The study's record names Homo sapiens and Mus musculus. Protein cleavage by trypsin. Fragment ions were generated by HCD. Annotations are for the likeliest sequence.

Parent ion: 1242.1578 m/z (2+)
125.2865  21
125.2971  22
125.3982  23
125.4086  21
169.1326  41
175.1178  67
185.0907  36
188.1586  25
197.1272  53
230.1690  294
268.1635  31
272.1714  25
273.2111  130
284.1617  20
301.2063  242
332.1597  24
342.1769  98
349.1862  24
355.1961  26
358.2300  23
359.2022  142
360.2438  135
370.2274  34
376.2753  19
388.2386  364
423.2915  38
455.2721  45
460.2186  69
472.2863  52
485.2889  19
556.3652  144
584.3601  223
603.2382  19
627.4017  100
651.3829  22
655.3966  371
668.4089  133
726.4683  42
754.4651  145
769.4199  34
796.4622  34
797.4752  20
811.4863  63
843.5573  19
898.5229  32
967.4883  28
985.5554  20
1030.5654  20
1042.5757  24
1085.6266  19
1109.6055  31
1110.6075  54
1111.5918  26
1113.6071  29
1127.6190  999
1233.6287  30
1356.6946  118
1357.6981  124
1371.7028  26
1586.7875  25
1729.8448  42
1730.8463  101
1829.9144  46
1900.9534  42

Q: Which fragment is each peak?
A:
mz,ion
1127.6190,y10
655.3966,b5
388.2386,b2
230.1690,tag ion
301.2063,b1
584.3601,b4
754.4651,b6
556.3652,a4
359.2022,y3
360.2438,a2
668.4089,y6
273.2111,a1
1357.6981,b14 13C
1356.6946,b14
627.4017,a5
342.1769,y3-NH3
460.2186,PSFQ internal
175.1178,y1
811.4863,b7
197.1272,PV internal
472.2863,y4
1729.8448,y18
726.4683,a6
169.1326,PV-CO internal
185.0907,SP internal
370.2274,b2-H2O
796.4622,y7
898.5229,b8
268.1635,PVA internal
1109.6055,y10-H2O
1113.6071,b11
355.1961,SPVA internal
332.1597,PSF internal
1042.5757,b10
651.3829,y6-NH3
985.5554,b9
284.1617,SPV internal
1030.5654,y9
485.2889,b3

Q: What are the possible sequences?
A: [TMT6plex]-ASPVAVGSSGAGADPSFQPVLPSR, 99%

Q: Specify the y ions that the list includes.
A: y1, y3, y4, y6, y7, y9, y10 and y18.

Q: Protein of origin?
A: Transcription factor Gibbin (Ahdc1, Q6PAL7, Mus musculus), residues 891 to 914.

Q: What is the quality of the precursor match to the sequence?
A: Error in ppm: -0.3 (calculated m/z 1242.1582).

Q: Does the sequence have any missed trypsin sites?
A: The peptide contains none.